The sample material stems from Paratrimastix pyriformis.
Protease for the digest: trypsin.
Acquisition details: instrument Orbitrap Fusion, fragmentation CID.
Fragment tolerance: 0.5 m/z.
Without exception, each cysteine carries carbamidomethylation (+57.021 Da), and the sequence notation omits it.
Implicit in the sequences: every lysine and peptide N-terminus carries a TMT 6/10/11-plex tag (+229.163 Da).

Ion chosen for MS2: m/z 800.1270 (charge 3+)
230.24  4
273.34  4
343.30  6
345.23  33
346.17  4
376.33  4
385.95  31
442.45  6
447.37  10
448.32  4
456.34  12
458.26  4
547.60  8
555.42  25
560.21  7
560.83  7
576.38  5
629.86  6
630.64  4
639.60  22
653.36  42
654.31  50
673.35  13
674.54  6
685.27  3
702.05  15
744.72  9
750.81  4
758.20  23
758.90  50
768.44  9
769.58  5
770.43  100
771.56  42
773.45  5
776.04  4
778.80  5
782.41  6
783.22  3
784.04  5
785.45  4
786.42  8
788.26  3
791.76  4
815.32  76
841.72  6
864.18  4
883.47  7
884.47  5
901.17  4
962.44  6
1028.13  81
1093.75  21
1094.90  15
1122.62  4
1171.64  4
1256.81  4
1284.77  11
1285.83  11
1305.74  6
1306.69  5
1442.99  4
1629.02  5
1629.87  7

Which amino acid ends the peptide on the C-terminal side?
Lysine [K].

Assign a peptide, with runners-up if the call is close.
DPRPNVNPWPLLPPEAK
Match confidence: 0.99

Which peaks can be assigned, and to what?
770.43 (y5) | 815.32 (b12 2+) | 758.90 (b11 2+) | 653.36 (b9 2+ or y15 3+) | 771.56 (y5 isotope) | 345.23 (b1) | 385.95 (y5 2+) | 1093.75 (y8) | 702.05 (b10 2+) | 1094.90 (y8 isotope) | 673.35 (y4) | 447.37 (y2) | 786.42 (y12-H2O 2+) | 547.60 (y8 2+) | 883.47 (y6) | 674.54 (y4 isotope) | 1305.74 (b9) | 1306.69 (b9 isotope) | 1629.02 (b12) | 884.47 (y6 isotope) | 576.38 (y3) | 376.33 (y1) | 901.17 (y14 2+) | 448.32 (y2 isotope)